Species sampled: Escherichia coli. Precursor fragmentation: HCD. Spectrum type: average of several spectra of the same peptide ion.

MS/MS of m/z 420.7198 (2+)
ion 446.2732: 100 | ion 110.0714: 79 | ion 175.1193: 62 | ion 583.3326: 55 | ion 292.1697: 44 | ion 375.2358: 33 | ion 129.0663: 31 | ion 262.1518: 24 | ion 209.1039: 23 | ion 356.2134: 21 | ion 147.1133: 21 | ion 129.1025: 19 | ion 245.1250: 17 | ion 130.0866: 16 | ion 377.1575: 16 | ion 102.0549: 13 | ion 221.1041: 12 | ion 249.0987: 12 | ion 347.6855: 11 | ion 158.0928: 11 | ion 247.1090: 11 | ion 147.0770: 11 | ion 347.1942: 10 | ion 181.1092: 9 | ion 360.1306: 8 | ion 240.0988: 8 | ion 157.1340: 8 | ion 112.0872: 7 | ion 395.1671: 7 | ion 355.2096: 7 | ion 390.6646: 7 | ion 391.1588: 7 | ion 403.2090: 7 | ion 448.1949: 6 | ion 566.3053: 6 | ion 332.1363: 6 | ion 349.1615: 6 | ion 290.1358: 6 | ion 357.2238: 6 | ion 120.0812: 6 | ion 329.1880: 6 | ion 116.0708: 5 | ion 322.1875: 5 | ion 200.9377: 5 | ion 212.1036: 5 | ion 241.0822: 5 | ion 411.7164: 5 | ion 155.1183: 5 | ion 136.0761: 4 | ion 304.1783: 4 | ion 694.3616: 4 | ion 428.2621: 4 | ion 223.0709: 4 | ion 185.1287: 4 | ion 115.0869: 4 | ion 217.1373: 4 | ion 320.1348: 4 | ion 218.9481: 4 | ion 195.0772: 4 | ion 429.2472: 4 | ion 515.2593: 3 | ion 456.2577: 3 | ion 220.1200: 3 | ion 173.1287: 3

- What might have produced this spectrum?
  1. EQHAISR (high, 99%)

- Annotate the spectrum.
  446.27 = y4, 110.07 = H immonium, 175.12 = y1, 583.33 = y5, 292.17 = y5(2+), 375.24 = y3, 262.15 = y2, 209.10 = int. HA, 245.13 = y2-NH3, 377.16 = b3-H2O, 102.05 = a1, 347.69 = y6-NH3(2+), 158.09 = y1-NH3, 347.19 = y6-H2O(2+), 181.11 = int. HA-CO, 240.10 = b2-H2O, 157.13 = int. AI-CO, 112.09 = R-NH3 immonium, 395.17 = b3, 448.19 = b4-H2O, 566.31 = y5-NH3, 357.22 = y3-H2O, 322.19 = int. HAI, 241.08 = b2-NH3, 411.72 = prec-H2O(2+), 694.36 = y6-NH3, 428.26 = y4-H2O, 185.13 = int. AI, 429.25 = y4-NH3

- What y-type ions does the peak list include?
  y1, y2, y3, y4 and y5.

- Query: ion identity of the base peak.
  m/z 446.2732 is labelled y4, which refers to the last 4 residues (AISR), charge 1+.